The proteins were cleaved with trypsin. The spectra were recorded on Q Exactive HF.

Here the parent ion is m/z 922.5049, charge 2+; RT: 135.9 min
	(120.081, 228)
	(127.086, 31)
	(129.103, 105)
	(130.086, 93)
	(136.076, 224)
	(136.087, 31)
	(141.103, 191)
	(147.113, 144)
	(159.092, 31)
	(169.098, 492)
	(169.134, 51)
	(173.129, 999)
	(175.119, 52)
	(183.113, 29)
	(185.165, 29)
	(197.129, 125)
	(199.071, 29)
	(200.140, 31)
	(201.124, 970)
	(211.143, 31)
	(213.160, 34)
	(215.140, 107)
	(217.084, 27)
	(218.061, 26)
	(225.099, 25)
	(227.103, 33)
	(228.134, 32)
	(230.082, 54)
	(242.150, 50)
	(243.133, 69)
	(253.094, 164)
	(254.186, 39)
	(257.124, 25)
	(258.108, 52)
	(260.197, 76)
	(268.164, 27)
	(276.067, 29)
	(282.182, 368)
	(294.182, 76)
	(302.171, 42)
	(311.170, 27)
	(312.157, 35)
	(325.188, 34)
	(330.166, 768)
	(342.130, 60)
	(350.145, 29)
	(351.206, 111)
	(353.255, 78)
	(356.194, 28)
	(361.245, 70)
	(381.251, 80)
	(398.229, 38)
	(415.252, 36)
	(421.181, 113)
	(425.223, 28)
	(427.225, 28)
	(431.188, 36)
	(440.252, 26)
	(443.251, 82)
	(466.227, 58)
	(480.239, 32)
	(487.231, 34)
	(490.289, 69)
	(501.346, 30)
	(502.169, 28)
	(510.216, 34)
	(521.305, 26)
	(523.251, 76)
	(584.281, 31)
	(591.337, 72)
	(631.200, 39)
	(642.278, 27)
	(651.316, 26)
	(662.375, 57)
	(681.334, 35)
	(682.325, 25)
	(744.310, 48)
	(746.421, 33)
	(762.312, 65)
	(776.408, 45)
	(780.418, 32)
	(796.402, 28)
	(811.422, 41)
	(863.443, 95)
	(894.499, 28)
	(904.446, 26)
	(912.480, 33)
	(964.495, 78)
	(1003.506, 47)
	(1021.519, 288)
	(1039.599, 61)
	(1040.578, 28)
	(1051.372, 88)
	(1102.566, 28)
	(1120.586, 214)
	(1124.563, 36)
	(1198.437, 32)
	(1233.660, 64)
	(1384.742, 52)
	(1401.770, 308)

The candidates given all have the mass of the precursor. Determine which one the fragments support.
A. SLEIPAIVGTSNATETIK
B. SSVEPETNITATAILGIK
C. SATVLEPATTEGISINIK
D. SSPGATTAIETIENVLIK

Option A.

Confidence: 99%
Fragment matches: 129.103 is y1-H2O, 130.086 is y1-NH3, 141.103 is internal-PA-CO, 147.113 is y1, 169.098 is internal-PA, 173.129 is a2, 183.113 is b2-H2O, 185.165 is internal-IV-CO, 197.129 is internal-TI-H2O, 201.124 is b2, 211.143 is internal-IP, 213.160 is internal-IV, 215.140 is internal-TI, 243.133 is internal-LE, 260.197 is y2, 282.182 is internal-IPA, 302.171 is a3, 312.157 is b3-H2O, 330.166 is b3, 361.245 is y3, 381.251 is internal-PAIV, 443.251 is b4, 490.289 is y4, 591.337 is y5, 662.375 is y6, 776.408 is y7, 863.443 is y8, 964.495 is y9, 1003.506 is y10-H2O, 1021.519 is y10, 1102.566 is y11-H2O, 1120.586 is y11, 1233.660 is y12, 1384.742 is y14-NH3, 1401.770 is y14